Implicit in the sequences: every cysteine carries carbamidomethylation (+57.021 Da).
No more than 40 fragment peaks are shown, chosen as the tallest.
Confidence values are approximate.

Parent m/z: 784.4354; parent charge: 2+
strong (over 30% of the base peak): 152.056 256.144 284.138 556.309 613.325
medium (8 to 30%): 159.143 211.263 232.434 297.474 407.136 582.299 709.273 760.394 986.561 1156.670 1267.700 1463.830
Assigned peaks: 284.138 = b(2); 556.309 = y(6); 613.325 = y(7); 256.144 = a(2); 986.561 = y(10); 1156.670 = y(12); 760.394 = y(8); 582.299 = b(5); 1267.700 = y(13)-NH3
Sequence: PWQGILLFGPPGTGK
ID confidence: probable
Molecular formula: C76H114N18O18
Calculated mass: 1566.8558 Da
Error: +0.3 ppm
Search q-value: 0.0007
Protein: vesicle-fusing ATPase (vps-4, Q9BL83)
Residues: 150-164
Precursor neutral mass: 1566.856 Da

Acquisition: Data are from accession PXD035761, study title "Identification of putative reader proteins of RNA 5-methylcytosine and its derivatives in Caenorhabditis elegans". Sample from Caenorhabditis elegans. The sample: material: whole worm lysate, RNA bait pulldown; time: gravid adult; medium: NGM plates with E. coli HB101. The sample was digested using trypsin. Recorded on Q Exactive. Charge deconvolution was applied to those fragments whose charge was readable.